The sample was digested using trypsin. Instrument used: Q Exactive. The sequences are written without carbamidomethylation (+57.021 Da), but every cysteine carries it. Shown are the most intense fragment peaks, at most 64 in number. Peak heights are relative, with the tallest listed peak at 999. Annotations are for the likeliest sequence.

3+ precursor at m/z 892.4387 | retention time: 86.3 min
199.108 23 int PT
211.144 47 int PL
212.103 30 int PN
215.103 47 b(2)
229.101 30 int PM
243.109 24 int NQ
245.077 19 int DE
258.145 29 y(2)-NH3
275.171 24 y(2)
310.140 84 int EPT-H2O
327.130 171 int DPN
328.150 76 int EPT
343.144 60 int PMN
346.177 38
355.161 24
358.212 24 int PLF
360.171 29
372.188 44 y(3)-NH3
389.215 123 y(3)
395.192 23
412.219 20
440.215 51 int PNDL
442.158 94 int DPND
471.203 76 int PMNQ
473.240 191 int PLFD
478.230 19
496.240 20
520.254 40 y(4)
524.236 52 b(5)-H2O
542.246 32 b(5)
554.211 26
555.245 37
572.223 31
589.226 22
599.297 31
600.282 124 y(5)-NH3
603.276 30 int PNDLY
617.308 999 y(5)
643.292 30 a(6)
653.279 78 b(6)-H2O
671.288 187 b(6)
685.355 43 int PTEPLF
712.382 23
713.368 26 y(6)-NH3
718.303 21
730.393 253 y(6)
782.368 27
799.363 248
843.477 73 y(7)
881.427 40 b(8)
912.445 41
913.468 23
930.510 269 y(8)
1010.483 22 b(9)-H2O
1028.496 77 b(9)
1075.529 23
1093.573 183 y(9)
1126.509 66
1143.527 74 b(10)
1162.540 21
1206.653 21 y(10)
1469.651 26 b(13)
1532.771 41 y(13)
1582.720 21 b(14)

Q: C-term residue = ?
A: Lysine [K].

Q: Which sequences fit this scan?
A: VDEPTEPLFDPNDLYSLLPMNQK (99%)

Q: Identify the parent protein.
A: Glutaconyl-CoA decarboxylase subunit alpha (FUT82_03405, A0AAE6ITU4, Treponema phagedenis), residues 295 to 317 (other genes whose proteins hold it: 1).

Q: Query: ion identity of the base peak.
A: Ion: y(5). m/z: 617.308. Corresponds to the last 5 residues (PMNQK), charge 1+.

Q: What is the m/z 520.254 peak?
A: m/z: 520.254 | Ion: y(4) | Description: the last 4 residues (MNQK), charge 1+